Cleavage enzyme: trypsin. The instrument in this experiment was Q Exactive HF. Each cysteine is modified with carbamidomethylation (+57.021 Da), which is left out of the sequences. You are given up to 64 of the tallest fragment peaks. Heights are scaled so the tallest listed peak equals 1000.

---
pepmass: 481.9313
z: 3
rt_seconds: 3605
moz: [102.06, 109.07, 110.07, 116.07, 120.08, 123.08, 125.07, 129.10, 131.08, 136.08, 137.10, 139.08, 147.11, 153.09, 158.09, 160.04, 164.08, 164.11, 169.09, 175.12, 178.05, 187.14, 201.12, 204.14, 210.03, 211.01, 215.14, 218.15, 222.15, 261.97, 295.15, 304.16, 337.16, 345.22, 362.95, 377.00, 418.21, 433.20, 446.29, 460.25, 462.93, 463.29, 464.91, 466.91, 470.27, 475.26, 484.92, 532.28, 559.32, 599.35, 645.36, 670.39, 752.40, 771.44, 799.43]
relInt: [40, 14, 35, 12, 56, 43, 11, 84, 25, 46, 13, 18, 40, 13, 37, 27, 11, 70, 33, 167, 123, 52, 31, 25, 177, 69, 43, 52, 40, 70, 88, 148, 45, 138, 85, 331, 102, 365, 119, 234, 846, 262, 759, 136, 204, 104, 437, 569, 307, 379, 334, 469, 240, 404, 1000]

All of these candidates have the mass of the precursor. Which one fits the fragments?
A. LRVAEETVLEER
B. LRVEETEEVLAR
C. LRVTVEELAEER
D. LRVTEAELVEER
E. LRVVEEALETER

D

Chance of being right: 0.99
Matched peaks: 799.43 b7, 532.28 y4, 670.39 b6, 771.44 a7, 599.35 b5, 433.20 y3, 645.36 y5, 175.12 y1, 304.16 y2, 102.06 E immonium, 158.09 y1-17